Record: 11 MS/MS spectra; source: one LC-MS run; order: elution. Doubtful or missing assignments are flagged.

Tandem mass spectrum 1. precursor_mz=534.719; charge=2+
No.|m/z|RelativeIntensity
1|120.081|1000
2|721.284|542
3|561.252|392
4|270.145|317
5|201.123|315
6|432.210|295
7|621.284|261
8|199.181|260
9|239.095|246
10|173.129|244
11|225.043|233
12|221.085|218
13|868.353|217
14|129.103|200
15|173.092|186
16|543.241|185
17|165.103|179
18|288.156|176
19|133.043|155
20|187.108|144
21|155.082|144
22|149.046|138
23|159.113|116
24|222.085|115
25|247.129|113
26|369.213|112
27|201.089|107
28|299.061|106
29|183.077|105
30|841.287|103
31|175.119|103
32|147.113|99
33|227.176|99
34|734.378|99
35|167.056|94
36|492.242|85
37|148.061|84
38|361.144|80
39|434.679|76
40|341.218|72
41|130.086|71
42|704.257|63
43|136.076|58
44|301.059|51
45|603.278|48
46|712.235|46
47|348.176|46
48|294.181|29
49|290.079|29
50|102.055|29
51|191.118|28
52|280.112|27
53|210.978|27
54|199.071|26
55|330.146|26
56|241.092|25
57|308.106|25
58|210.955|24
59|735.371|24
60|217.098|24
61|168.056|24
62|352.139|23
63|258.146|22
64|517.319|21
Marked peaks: 147.113 [y1]; 258.146 [y2]; 432.210 [y4]; 561.252 [y5]; 721.284 [y6]; 361.144 [y6^2]; 868.353 [y7]; 434.679 [y7^2]; 201.089 [b2]; 129.103 [y1-H2O]; 130.086 [y1-NH3]; 543.241 [y5-H2O]; 704.257 [y6-NH3]; 352.139 [y6-H2O^2]; 183.077 [b2-H2O]; 330.146 [b3-H2O]; 102.055 [a1]; 173.092 [a2]; 199.071 [internal-SE[-18.0106]]; 280.112 [internal-FC[+57.0215]-CO]; 290.079 [internal-C[+57.0215]E]; 308.106 [internal-FC[+57.0215]]; 120.081 [immonium F]; 133.043 [immonium C(cam)]
First choice: EAFC[+57.0215]ESSE[-18.0106]K (less likely); alternatively EAFC[+57.0215]ESS[-18.0106]EK (less likely); alternatively EAFC[+57.0215]ES[-18.0106]SEK (less likely)
Same sequence; the site is what is uncertain.

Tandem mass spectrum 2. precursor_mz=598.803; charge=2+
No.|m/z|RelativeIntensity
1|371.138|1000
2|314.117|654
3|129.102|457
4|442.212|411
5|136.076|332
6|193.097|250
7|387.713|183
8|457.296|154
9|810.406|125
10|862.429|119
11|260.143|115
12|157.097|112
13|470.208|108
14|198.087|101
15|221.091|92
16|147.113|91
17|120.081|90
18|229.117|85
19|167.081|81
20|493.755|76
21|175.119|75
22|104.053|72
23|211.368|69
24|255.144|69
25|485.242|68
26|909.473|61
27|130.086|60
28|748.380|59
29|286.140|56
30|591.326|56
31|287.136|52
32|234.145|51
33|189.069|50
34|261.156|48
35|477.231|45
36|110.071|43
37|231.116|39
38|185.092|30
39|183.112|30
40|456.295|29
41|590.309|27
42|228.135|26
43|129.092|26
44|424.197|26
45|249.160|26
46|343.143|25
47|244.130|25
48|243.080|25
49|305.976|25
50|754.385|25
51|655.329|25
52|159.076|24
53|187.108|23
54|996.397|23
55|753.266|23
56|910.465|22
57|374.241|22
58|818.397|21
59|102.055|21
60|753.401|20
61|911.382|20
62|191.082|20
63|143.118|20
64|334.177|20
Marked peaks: 147.113 [y1]; 234.145 [y2]; 477.231 [y4]; 590.309 [y5]; 810.406 [y7]; 909.473 [y8]; 159.076 [b2]; 287.136 [b4]; 129.102 [y1-H2O]; 130.086 [y1-NH3]; 198.087 [b3-H2O]; 102.055 [immonium E]; 136.076 [immonium Y]
First choice: GTGAVGYINESK selected as M+1 (highly likely)
Modifications: none
Molecular formula: C51H82N14O19
Bond coverage: 7 of 11

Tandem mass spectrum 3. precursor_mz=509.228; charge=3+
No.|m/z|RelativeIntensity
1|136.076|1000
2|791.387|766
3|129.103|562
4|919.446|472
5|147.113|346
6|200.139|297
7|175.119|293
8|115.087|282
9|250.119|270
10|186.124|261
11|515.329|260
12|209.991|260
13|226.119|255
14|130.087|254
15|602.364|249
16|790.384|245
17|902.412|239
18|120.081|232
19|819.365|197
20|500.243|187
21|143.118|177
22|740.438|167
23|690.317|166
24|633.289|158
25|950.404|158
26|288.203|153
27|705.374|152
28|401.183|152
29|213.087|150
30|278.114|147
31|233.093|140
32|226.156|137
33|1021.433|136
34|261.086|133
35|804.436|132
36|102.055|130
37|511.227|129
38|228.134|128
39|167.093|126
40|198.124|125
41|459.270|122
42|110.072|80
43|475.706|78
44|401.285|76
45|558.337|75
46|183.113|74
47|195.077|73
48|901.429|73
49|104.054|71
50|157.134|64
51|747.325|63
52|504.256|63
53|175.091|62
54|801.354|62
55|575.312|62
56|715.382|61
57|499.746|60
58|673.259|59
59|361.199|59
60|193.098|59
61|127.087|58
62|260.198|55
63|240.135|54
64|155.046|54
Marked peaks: 147.113 [y1]; 504.256 [y3]; 690.317 [y5]; 819.365 [y6]; 950.404 [y7]; 475.706 [y7^2]; 1021.433 [y8]; 511.227 [y8^2]; 278.114 [b2]; 129.103 [y1-H2O]; 130.087 [y1-NH3]; 801.354 [y6-H2O]; 401.183 [y6-H2O^2]; 261.086 [b2-NH3]; 250.119 [a2]; 102.055 [immonium E]; 104.054 [immonium M]; 110.072 [immonium H]; 136.076 [immonium Y]
First choice: NYNLAMEADH[+57.0215]YK (more likely than not)

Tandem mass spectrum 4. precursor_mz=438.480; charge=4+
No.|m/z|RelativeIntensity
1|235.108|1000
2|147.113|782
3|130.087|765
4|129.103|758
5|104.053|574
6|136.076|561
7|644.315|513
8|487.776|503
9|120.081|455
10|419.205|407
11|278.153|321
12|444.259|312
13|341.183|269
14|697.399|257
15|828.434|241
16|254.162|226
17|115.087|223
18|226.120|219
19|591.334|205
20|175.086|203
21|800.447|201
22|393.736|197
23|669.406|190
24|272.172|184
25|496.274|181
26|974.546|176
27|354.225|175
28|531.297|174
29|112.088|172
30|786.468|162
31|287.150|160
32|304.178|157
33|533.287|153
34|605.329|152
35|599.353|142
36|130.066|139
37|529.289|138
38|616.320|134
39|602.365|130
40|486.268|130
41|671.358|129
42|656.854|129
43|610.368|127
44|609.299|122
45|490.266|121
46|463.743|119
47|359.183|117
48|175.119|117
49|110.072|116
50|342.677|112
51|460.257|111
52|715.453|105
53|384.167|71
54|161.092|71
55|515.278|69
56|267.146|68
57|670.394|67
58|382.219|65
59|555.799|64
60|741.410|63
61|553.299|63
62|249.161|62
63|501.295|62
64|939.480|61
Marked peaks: 147.113 [y1]; 278.153 [y2]; 531.297 [y5]; 786.468 [y7]; 393.736 [y7^2]; 444.259 [y8^2]; 974.546 [y9]; 487.776 [y9^2]; 553.299 [y10^2]; 496.274 [y13^3]; 419.205 [b3]; 644.315 [b5]; 129.103 [y1-H2O]; 130.087 [y1-NH3]; 656.854 [y12-H2O^2]; 235.108 [a2]; 616.320 [a5]; 226.120 [internal-PQ]; 254.162 [internal-RP]; 304.178 [internal-FR]; 382.219 [internal-RPQ]; 529.289 [internal-FRPQ]; 104.053 [immonium M]; 112.088 [immonium R-NH3]; 120.081 [immonium F]
First choice: DFRPQMSTVRPGVMK selected as M+2 (almost certain)
Modifications: none
Molecular formula: C75H125N23O21S2
Bond coverage: 9 of 14

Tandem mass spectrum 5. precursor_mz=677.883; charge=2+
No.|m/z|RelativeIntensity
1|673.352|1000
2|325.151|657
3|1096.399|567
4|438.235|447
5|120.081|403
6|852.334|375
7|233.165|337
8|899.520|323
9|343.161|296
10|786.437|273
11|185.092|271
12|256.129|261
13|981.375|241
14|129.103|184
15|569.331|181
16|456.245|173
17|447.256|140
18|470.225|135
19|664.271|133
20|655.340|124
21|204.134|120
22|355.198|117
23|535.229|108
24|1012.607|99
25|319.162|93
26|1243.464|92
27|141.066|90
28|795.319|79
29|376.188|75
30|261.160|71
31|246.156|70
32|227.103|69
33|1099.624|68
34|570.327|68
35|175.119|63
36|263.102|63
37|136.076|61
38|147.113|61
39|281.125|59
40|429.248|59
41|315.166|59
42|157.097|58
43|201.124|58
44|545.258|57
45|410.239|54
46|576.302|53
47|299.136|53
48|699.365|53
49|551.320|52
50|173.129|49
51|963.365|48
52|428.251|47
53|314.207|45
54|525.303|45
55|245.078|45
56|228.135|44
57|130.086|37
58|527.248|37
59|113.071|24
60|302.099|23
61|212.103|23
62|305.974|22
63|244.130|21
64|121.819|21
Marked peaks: 147.113 [y1]; 204.134 [y2]; 319.162 [y3]; 447.256 [y4]; 576.302 [y5]; 673.352 [y6]; 786.437 [y7]; 899.520 [y8]; 1012.607 [y9]; 185.092 [b2]; 256.129 [b3]; 343.161 [b4]; 456.245 [b5]; 569.331 [b6]; 129.103 [y1-H2O]; 130.086 [y1-NH3]; 429.248 [y4-H2O]; 655.340 [y6-H2O]; 325.151 [b4-H2O]; 438.235 [b5-H2O]; 551.320 [b6-H2O]; 157.097 [a2]; 228.135 [a3]; 315.166 [a4]; 428.251 [a5]; 173.129 [internal-SI-CO]; 201.124 [internal-SI]; 227.103 [internal-PE]; 244.130 [internal-KD]; 314.207 [internal-SIL]; 355.198 [internal-PEK]; 470.225 [internal-PEKD]; 527.248 [internal-PEKDG]
First choice: [+26.0157]-TGASILIPEKDGK (highly likely)
Modifications: an acetaldehyde adduct on the N-terminus
Bond coverage: 11 of 12

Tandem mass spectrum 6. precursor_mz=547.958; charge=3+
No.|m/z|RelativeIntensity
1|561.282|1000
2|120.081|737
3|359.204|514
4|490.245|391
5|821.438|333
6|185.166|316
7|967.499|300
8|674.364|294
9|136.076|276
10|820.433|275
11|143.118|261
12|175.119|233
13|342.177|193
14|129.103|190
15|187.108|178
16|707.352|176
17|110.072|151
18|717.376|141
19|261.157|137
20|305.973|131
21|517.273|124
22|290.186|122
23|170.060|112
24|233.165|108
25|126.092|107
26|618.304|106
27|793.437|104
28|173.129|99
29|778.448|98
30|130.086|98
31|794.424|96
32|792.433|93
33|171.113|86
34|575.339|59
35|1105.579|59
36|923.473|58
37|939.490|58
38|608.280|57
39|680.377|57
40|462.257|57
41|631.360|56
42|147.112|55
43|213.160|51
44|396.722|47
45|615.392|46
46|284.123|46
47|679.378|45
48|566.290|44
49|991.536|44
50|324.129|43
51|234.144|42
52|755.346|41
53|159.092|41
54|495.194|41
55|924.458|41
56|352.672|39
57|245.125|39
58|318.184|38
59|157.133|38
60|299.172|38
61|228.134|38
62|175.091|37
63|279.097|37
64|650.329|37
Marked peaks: 175.119 [y1]; 359.204 [y3]; 490.245 [y4]; 561.282 [y5]; 674.364 [y6]; 821.438 [y7]; 991.536 [y9]; 1105.579 [y10]; 213.160 [b2]; 650.329 [b6]; 707.352 [b7]; 820.433 [b8]; 967.499 [b9]; 245.125 [y2-NH3]; 342.177 [y3-NH3]; 185.166 [a2]; 792.433 [a8]; 143.118 [internal-GL-CO]; 171.113 [internal-GL]; 318.184 [internal-GLF]; 324.129 [internal-EGH]; 110.072 [immonium H]; 120.081 [immonium F]; 793.437 [a8 isotope]
First choice: VIEGHNGLFIAMPSR selected as M+1 (almost certain)
Modifications: none
Molecular formula: C73H117N21O20S
Bond coverage: 10 of 14

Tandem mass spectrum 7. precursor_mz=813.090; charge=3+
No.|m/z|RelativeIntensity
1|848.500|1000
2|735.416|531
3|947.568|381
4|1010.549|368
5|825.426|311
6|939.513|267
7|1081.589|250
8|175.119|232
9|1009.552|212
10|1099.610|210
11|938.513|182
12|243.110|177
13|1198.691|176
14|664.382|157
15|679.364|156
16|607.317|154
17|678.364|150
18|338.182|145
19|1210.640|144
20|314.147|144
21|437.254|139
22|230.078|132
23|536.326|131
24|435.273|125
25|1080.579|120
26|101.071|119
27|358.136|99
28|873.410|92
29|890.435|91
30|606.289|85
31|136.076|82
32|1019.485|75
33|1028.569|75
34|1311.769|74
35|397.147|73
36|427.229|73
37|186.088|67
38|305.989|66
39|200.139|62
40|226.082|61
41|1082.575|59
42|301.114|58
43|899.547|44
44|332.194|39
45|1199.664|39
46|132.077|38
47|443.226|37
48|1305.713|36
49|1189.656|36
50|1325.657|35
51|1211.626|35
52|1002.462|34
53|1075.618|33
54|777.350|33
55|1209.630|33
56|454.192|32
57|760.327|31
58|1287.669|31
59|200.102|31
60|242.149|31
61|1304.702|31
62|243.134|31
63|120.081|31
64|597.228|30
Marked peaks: 175.119 [y1]; 338.182 [y2]; 437.254 [y3]; 536.326 [y4]; 664.382 [y5]; 735.416 [y6]; 848.500 [y7]; 947.568 [y8]; 1075.618 [y9]; 1189.656 [y10]; 1304.702 [y11]; 443.226 [b4]; 606.289 [b5]; 777.350 [b7]; 890.435 [b8]; 1019.485 [b9]; 1287.669 [y11-NH3]; 760.327 [b7-NH3]; 873.410 [b8-NH3]; 1002.462 [b9-NH3]; 200.102 [internal-AQ]; 230.078 [internal-DN]; 243.110 [internal-NQ]; 243.134 [internal-IE]; 358.136 [internal-DNQ]; 101.071 [immonium Q]; 136.076 [immonium Y]; 1305.713 [y11 isotope]
First choice: VTNQYGNIEIDNQVIAQVVYR selected as M+1 (almost certain)
Modifications: none
Molecular formula: C107H170N30O35
Bond coverage: 16 of 20

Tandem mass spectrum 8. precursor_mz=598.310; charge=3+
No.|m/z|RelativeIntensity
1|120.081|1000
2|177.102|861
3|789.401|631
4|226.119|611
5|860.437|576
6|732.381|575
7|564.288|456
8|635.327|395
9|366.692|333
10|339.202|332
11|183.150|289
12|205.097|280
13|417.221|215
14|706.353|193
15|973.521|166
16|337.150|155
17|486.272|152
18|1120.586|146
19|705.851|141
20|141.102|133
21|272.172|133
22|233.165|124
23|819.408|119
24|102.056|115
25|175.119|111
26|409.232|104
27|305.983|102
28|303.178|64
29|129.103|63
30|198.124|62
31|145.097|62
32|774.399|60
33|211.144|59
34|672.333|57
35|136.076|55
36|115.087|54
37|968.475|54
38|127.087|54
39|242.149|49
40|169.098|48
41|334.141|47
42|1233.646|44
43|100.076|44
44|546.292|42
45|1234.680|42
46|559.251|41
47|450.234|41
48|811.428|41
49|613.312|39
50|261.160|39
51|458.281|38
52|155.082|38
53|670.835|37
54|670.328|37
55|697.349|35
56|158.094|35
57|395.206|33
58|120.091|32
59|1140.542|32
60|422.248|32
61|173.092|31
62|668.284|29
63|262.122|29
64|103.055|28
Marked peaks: 175.119 [y1]; 303.178 [y3]; 417.221 [y4]; 564.288 [y5]; 635.327 [y6]; 732.381 [y7]; 366.692 [y7^2]; 789.401 [y8]; 395.206 [y8^2]; 860.437 [y9]; 973.521 [y10]; 1120.586 [y11]; 205.097 [b2]; 334.141 [b3]; 559.251 [b5]; 672.333 [b6]; 819.408 [b7]; 158.094 [y1-NH3]; 177.102 [a2]; 127.087 [internal-GP-CO]; 141.102 [internal-PA-CO]; 155.082 [internal-GP]; 169.098 [internal-PA]; 198.124 [internal-PQ-CO]; 226.119 [internal-PQ]; 233.165 [internal-LF-CO]; 242.149 [internal-QL]; 261.160 [internal-LF]; 339.202 [internal-PQL]; 486.272 [internal-PQLF]; 102.056 [immonium E]; 120.081 [immonium F]
First choice: GFEPQLFIAGPAFNAGR selected as M+1 (almost certain)
Modifications: none
Molecular formula: C84H122N22O22
Bond coverage: 13 of 16

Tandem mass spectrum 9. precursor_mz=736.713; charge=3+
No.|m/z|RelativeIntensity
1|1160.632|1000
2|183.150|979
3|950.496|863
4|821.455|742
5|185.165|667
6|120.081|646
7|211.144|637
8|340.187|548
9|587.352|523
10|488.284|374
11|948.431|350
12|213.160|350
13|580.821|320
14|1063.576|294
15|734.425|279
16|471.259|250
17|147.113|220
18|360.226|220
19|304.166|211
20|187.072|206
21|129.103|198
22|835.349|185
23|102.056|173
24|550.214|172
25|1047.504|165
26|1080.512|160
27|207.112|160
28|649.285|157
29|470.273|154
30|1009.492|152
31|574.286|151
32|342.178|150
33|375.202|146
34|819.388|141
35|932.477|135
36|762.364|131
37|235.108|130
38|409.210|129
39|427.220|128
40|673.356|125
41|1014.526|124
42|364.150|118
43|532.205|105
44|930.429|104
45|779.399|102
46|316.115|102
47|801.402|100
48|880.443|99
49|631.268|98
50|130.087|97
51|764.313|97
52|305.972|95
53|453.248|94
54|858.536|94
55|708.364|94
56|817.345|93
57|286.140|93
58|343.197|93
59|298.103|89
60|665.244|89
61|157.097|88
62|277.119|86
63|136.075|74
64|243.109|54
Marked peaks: 147.113 [y1]; 360.226 [y3]; 488.284 [y4]; 587.352 [y5]; 734.425 [y6]; 821.455 [y7]; 950.496 [y8]; 1063.576 [y9]; 1160.632 [y10]; 580.821 [y10^2]; 213.160 [b2]; 762.364 [b7]; 819.388 [b8]; 948.431 [b9]; 1047.504 [b10]; 129.103 [y1-H2O]; 130.087 [y1-NH3]; 343.197 [y3-NH3]; 470.273 [y4-H2O]; 471.259 [y4-NH3]; 932.477 [y8-H2O]; 779.399 [y14-NH3^2]; 930.429 [b9-H2O]; 185.165 [a2]; 183.150 [internal-PL-CO]; 187.072 [internal-AD]; 207.112 [internal-SF-CO]; 211.144 [internal-PL]; 235.108 [internal-SF]; 243.109 [internal-QN]; 277.119 [internal-FE]; 286.140 [internal-GEV]; 298.103 [internal-EGE-H2O]; 316.115 [internal-EGE]; 340.187 [internal-PLE]; 342.178 [internal-VQN]; 364.150 [internal-SFE]; 375.202 [internal-FVQ]; 427.220 [internal-PLES]; 574.286 [internal-PLESF]; 673.356 [internal-PLESFV]; 102.056 [immonium E]; 120.081 [immonium F]
First choice: VIADSFEGEVPLESFVQNVK selected as M+1 (almost certain)
Modifications: none
Molecular formula: C100H155N23O33
Bond coverage: 13 of 19

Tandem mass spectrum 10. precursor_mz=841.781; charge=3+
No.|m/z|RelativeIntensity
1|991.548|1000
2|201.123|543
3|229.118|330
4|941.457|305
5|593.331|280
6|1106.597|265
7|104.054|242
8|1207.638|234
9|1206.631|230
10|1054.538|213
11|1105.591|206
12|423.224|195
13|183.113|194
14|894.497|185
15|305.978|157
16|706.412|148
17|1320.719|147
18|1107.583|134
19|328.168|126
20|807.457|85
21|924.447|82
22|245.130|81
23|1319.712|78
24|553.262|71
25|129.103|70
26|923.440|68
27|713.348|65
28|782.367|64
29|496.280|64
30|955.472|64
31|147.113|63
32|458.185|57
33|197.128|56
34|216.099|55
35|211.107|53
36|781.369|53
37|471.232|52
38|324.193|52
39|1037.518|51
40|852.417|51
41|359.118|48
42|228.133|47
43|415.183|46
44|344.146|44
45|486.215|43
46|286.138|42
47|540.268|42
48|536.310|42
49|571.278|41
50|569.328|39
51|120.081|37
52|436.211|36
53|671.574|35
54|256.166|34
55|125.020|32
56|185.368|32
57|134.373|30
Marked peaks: 147.113 [y1]; 423.224 [y3]; 536.310 [y4]; 593.331 [y5]; 706.412 [y6]; 807.457 [y7]; 894.497 [y8]; 991.548 [y9]; 496.280 [y9^2]; 1105.591 [y10]; 1206.631 [y11]; 1319.712 [y12]; 229.118 [b2]; 571.278 [b5]; 941.457 [b9]; 1054.538 [b10]; 129.103 [y1-H2O]; 211.107 [b2-H2O]; 324.193 [b3-H2O]; 553.262 [b5-H2O]; 781.369 [b7-H2O]; 782.367 [b7-NH3]; 852.417 [b8-H2O]; 923.440 [b9-H2O]; 924.447 [b9-NH3]; 1037.518 [b10-NH3]; 201.123 [a2]; 216.099 [internal-TN]; 228.133 [internal-LN]; 256.166 [internal-AAL]; 286.138 [internal-PST]; 344.146 [internal-DEV]; 359.118 [internal-NDE]; 415.183 [internal-DEVA]; 458.185 [internal-NDEV]; 569.328 [internal-PSTLGL]; 104.054 [immonium M]; 120.081 [immonium F]; 1106.597 [y10 isotope]; 1207.638 [y11 isotope]; 1320.719 [y12 isotope]
First choice: EVLNDEVAALM[+15.9949]LTNPSTLGLFEK selected as M+3 (highly likely)
Modifications: oxidation on M11
Molecular formula: C111H182N26O38S
Bond coverage: 15 of 22

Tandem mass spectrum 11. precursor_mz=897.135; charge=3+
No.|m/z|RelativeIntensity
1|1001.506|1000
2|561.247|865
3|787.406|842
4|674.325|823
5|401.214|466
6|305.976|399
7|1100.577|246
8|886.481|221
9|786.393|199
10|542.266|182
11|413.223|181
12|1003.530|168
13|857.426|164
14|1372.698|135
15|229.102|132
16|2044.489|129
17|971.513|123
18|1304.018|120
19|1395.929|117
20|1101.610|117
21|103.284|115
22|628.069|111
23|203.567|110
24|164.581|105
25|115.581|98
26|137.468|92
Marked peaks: 401.214 [y3]; 561.247 [y4]; 674.325 [y5]; 787.406 [y6]; 886.481 [y7]; 1001.506 [y8]; 1100.577 [y9]; 1372.698 [y12]; 413.223 [b4]; 229.102 [internal-PM]; 542.266 [internal-PMLAE]
First choice: LAPMLAEM[+15.9949]LISQGNTVDVIIC[+57.0215]PER selected as M+3 (highly likely); alternatively LAPM[+15.9949]LAEMLISQGNTVDVIIC[+57.0215]PER selected as M+3 (less likely)
Same sequence; the site is what is uncertain.
Modifications: oxidation on M8 and carbamidomethylation on C21
Molecular formula: C115H196N30O37S3
Bond coverage: 9 of 23

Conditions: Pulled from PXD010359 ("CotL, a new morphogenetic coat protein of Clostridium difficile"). The sample analysed here came from Clostridioides difficile 630. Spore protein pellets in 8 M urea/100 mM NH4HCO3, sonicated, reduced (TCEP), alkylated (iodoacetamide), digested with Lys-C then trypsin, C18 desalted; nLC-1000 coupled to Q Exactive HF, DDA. Recorded for this sample: strain: 630; material: spores; extract: total spore proteins, urea 8 M. The digest was prepared with trypsin. The peptide ions were fragmented by HCD; the mass spectrometer was Q Exactive HF.